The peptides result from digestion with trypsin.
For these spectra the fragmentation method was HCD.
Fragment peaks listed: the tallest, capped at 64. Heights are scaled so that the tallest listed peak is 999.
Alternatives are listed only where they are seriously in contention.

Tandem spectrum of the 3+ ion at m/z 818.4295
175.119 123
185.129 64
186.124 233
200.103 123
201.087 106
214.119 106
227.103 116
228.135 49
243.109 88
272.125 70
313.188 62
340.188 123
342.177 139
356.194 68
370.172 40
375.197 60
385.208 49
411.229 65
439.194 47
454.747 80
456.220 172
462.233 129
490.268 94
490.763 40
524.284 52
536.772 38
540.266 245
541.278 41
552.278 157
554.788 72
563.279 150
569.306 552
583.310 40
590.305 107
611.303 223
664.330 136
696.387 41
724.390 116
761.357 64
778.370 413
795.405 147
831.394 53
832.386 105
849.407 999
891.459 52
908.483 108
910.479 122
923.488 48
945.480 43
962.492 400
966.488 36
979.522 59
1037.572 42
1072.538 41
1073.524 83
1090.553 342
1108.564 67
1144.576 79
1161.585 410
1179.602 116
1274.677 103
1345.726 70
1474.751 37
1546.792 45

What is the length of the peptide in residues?
It contains 23 residues.

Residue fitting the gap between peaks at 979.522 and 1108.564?
A difference of 129.042 is observed; it matches glutamate (E), residue mass 129.043.

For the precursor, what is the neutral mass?
The calculation (m/z − 1.00728) × 3 returns 2452.267 Da.

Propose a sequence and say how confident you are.
NVQNLPEIAEAIAQIANTTSAER
ID confidence: 0.99

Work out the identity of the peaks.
{"y(1)": 175.119, "internal IA": 185.129, "a(2)": 186.124, "internal AQ": 200.103, "internal AE": 201.087, "b(2)": 214.119, "internal PE": 227.103, "internal VQ": 228.135, "internal QN": 243.109, "internal AEA": 272.125, "internal IAQ": 313.188, "internal LPE": 340.188, "b(3)": 342.177, "internal QNL": 356.194, "y(3)": 375.197, "internal IAEA": 385.208, "b(4)-NH3": 439.194, "b(4)": 456.220, "y(4)": 462.233, "y(10)-H2O²⁺": 536.772, "internal PEIAE": 540.266, "b(5)-NH3": 552.278, "y(5)": 563.279, "b(5)": 569.306, "internal PEIAEA": 611.303, "y(6)": 664.330, "y(7)": 778.370, "b(7)": 795.405, "y(8)-H2O": 831.394, "y(8)-NH3": 832.386, "y(8)": 849.407, "b(8)-NH3": 891.459, "b(8)": 908.483, "y(9)": 962.492, "b(9)": 979.522, "y(10)-H2O": 1072.538, "y(10)-NH3": 1073.524, "y(10)": 1090.553, "b(10)": 1108.564, "y(11)": 1161.585, "b(11)": 1179.602, "y(12)": 1274.677, "y(14)": 1474.751}

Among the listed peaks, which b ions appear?
b2, b3, b4, b5, b7, b8, b9, b10 and b11.

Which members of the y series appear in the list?
y1, y3, y4, y5, y6, y7, y8, y9, y10, y11, y12 and y14.

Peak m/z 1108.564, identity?
The identity of the m/z 1108.564 peak is b(10): the first 10 residues (NVQNLPEIAE), charge 1+.

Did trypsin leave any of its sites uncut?
Missed sites: 0.